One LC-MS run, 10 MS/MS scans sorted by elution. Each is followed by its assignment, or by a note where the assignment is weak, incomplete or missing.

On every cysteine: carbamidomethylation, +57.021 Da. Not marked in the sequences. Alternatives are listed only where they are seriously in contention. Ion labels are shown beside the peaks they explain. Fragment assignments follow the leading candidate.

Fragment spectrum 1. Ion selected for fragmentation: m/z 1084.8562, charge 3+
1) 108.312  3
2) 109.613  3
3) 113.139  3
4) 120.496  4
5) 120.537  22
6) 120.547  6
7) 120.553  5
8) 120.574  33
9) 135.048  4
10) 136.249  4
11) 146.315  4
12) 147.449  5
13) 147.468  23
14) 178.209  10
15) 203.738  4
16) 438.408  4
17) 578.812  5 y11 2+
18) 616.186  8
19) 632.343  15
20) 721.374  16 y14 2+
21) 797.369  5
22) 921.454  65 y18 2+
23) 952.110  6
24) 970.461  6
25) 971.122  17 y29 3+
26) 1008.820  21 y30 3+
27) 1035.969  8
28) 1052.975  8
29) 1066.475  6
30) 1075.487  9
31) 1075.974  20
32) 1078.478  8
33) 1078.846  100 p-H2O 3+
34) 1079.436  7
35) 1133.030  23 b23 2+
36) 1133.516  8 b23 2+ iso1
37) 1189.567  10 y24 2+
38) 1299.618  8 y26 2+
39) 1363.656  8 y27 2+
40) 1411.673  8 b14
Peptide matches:
  EVLGQQGYIGHGGDPSSEPTSPASTPSTRSPR (high, 90%)
Measured neutral mass: 3251.547 Da; Residues whose order the peaks leave open: E1-V2, G4-Q5, G7-Y8, I9-D14, P15-E18, P19-S21, P22-A23, S24-R32

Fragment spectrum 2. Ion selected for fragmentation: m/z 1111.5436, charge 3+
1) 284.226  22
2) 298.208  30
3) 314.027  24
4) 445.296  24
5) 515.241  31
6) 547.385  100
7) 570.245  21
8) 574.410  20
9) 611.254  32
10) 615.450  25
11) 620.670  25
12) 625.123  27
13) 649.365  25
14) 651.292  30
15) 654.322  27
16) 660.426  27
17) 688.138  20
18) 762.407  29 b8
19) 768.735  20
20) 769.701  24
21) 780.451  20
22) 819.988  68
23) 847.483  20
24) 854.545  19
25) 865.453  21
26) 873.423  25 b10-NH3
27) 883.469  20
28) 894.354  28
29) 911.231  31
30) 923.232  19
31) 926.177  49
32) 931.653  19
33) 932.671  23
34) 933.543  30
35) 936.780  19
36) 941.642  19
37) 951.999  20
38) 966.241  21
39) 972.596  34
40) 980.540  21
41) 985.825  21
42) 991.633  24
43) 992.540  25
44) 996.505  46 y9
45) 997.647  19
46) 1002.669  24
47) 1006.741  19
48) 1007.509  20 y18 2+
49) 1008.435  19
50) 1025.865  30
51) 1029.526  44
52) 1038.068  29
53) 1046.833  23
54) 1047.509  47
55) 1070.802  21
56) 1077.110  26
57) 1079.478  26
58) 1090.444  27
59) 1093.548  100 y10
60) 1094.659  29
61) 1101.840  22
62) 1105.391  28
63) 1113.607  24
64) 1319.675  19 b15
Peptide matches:
  AERPGPPGGAVSATAYPDTPAEFPPHLQAGAM[Oxidation]R (low, 60%)
  something else (low, 40%)
Measured neutral mass: 3331.609 Da

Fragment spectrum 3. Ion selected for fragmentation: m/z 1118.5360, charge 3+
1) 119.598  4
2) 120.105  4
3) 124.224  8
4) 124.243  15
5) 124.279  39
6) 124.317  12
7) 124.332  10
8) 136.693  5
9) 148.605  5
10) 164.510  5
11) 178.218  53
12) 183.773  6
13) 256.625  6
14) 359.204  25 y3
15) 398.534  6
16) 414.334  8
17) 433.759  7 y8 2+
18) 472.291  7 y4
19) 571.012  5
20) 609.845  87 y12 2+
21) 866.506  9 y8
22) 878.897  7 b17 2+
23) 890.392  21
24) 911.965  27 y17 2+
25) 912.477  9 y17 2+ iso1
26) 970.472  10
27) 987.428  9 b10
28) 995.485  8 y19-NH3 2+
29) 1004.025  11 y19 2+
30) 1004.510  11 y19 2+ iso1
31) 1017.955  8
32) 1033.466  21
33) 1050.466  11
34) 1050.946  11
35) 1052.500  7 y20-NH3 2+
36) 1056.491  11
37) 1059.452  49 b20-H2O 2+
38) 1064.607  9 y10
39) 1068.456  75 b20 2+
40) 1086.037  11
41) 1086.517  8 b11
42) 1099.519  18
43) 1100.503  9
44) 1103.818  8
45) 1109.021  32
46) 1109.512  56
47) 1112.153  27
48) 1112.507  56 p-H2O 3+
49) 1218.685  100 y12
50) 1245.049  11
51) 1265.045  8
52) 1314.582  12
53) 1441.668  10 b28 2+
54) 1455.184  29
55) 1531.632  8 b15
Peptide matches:
  TSSDSALHTSVM[Oxidation]NPSPQDTYPGPTPPSILPSR (high, 90%)
Measured neutral mass: 3352.586 Da; Residues whose order the peaks leave open: T1-S10, M12-N13, P14-S15, P16-Q17, D18-Y20, P21-G22, P23-T24, P25-I28, P30-R32

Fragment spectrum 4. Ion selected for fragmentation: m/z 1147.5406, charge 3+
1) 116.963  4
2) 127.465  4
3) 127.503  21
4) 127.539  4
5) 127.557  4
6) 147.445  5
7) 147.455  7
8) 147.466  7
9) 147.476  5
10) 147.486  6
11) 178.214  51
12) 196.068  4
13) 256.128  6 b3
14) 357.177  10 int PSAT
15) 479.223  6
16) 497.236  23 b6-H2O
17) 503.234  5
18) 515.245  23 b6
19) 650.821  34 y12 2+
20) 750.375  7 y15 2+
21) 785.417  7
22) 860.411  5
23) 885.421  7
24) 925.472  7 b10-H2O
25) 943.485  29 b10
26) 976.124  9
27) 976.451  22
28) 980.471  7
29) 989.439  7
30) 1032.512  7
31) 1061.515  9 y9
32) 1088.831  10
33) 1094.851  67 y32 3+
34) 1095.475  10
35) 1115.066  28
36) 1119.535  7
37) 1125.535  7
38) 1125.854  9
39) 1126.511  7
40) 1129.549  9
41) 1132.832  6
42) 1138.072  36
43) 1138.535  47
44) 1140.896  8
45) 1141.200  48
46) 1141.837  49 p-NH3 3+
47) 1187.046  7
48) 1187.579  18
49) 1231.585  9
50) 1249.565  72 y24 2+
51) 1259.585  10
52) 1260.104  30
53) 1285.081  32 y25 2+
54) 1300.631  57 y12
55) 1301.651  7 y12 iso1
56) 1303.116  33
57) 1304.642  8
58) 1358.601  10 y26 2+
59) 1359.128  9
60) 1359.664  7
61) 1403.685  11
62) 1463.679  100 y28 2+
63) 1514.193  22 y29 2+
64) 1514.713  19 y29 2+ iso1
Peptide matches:
  SAPSATPIFAPGENCSPAWGAAPAAYDAADTHLR (high, 90%)
Measured neutral mass: 3439.600 Da; Residues whose order the peaks leave open: S1-A2, S4-A5, P7-I8, P11-W19, G20-A22, P23-A25, Y26-R34

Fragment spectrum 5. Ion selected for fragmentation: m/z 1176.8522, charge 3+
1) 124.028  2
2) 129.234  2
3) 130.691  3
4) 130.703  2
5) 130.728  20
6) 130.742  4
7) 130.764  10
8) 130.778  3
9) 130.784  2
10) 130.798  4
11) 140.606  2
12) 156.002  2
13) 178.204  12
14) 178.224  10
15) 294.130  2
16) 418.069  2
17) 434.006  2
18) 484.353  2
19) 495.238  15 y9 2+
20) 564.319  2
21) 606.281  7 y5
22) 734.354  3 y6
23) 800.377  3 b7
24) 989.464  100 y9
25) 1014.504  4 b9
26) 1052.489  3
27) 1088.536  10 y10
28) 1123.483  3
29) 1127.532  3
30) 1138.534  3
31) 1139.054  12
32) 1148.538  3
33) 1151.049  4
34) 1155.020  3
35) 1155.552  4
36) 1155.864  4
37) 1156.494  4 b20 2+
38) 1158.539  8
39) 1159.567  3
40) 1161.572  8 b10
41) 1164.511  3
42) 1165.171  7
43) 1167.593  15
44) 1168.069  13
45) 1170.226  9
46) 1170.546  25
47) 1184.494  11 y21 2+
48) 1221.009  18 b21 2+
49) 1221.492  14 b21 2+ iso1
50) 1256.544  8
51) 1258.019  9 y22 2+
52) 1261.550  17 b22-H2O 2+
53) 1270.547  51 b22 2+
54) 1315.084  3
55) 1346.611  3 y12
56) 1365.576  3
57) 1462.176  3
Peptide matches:
  DEKENLATLFGDM[Oxidation]EDLTDEEEVPASQSTENR (high, 90%)
Measured neutral mass: 3527.535 Da; Residues whose order the peaks leave open: D1-A7, T8-L9, G11-E19, P23-S25, S27-R31

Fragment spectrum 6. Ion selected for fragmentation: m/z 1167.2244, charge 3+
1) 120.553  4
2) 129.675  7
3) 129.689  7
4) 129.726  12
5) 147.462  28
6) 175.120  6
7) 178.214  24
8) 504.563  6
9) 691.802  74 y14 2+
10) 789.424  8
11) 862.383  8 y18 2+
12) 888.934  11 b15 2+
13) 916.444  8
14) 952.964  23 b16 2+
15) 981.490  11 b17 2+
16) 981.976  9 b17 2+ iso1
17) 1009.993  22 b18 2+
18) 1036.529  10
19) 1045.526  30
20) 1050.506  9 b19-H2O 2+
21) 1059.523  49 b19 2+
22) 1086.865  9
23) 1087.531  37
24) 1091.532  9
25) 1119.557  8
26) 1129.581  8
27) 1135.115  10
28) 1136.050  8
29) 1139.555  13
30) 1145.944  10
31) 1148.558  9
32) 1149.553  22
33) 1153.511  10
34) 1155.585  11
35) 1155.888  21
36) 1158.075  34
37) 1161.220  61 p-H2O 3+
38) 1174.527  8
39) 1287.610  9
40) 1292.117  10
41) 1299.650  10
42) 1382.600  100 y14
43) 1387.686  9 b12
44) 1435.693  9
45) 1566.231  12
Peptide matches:
  EQPLKGEIESYLM[Oxidation]ELQGGVPSSSQDSQASSSSK (low, 60%)
  something else (low, 40%)
Measured neutral mass: 3498.651 Da

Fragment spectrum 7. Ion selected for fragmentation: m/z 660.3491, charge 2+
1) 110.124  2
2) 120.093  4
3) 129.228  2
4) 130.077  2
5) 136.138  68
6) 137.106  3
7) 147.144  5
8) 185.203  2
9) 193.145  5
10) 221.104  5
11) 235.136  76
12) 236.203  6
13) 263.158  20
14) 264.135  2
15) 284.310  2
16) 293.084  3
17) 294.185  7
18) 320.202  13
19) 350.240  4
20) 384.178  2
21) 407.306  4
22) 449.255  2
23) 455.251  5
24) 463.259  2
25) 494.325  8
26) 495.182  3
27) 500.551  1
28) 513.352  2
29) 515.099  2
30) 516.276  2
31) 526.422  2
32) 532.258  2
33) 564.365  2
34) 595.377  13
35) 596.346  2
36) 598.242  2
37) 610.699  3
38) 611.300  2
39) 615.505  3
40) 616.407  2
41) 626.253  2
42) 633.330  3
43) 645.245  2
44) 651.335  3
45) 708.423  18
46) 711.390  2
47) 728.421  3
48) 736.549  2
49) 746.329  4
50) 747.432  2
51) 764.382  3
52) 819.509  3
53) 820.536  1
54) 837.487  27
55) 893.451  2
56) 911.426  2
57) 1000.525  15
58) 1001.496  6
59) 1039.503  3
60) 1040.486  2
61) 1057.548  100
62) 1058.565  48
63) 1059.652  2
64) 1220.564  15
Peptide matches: not identified
Measured neutral mass: 1318.684 Da

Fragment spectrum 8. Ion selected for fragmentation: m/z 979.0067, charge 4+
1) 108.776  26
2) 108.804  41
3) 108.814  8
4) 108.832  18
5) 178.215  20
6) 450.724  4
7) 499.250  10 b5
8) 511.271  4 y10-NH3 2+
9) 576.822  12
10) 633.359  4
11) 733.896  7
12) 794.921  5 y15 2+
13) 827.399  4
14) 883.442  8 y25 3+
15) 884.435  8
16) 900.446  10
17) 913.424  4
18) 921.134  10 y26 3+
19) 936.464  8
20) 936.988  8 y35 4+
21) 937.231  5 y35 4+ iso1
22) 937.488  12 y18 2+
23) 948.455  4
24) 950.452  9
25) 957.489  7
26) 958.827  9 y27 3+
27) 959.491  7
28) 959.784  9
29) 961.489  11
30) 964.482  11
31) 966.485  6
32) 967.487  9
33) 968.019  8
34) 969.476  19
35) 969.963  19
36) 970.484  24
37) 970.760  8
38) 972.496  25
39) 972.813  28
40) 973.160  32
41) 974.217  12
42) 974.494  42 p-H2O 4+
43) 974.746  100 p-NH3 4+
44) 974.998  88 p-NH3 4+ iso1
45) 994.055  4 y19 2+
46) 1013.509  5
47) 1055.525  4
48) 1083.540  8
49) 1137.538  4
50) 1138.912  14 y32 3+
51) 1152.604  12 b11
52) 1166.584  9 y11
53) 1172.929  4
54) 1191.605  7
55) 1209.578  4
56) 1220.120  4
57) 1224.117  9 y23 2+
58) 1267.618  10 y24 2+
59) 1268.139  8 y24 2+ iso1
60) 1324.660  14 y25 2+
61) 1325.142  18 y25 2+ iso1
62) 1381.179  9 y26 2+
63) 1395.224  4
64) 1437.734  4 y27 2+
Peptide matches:
  APTQTPTQTIILNSDDETLATLHTALQSSHGVLGPER (high, 90%)
Measured neutral mass: 3911.998 Da; Residues whose order the peaks leave open: A1-P2, T3-T5, P6-I10, D15-T18, A20-L22, H23-L26, Q27-R37

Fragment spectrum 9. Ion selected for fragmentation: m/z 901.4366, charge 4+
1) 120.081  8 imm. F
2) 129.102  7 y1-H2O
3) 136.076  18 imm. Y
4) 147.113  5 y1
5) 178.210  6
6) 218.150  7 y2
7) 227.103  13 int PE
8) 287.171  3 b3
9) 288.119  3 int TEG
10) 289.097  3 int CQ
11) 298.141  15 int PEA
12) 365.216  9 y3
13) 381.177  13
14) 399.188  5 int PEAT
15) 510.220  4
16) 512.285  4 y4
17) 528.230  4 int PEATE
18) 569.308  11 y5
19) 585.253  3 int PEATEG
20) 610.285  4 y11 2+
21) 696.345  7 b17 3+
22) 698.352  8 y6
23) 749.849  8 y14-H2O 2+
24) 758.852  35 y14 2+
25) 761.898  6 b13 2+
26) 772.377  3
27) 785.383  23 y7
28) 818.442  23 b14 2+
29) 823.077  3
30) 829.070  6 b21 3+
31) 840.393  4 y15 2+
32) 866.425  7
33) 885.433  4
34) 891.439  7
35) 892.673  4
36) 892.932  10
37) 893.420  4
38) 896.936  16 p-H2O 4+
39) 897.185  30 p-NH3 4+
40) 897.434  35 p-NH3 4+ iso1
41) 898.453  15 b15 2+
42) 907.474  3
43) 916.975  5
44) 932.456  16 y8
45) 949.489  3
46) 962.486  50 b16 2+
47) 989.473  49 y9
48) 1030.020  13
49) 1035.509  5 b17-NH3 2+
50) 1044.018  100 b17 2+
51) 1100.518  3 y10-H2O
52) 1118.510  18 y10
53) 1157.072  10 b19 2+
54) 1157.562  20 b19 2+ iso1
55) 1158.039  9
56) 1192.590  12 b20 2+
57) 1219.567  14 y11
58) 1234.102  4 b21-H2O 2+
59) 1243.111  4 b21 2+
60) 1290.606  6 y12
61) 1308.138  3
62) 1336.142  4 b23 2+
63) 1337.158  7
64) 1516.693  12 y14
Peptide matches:
  TGKPLLEEEIQHFLCQYPEATEGFSEGFFAK (very high, 99%)
Measured neutral mass: 3601.717 Da; Residues whose order the peaks leave open: T1-K3, P4-F13, P18-E19

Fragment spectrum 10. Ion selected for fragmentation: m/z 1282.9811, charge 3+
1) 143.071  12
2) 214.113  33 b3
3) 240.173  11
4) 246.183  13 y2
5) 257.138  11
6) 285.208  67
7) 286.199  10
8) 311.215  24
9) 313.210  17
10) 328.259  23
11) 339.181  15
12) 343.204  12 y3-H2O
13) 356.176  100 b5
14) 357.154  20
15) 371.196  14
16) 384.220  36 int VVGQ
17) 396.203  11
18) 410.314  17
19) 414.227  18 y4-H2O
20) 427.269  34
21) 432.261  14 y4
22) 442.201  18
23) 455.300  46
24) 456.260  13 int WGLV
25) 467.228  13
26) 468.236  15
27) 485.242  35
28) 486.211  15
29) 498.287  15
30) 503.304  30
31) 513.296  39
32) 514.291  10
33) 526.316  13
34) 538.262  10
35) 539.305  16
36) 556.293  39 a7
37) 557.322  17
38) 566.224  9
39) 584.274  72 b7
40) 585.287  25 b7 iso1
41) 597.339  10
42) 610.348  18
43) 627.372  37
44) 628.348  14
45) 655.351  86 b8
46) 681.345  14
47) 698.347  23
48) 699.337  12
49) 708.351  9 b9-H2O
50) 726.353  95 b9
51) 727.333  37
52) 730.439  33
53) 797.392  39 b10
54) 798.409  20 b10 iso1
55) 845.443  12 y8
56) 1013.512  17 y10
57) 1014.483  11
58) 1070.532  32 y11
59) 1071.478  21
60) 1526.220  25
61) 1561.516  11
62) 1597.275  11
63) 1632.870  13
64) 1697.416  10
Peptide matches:
  AAAAAVEAAAPM[Oxidation]GALWGLVHDFVVGQQEGPADQVAADVK (low, 60%)
  something else (low, 40%)
Measured neutral mass: 3845.921 Da

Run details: The sample: run type: standard; material: synthetic tryptic peptide pool. Spectra from Orbitrap Fusion ETD, fragmentation method HCD. Source: synthetic peptides.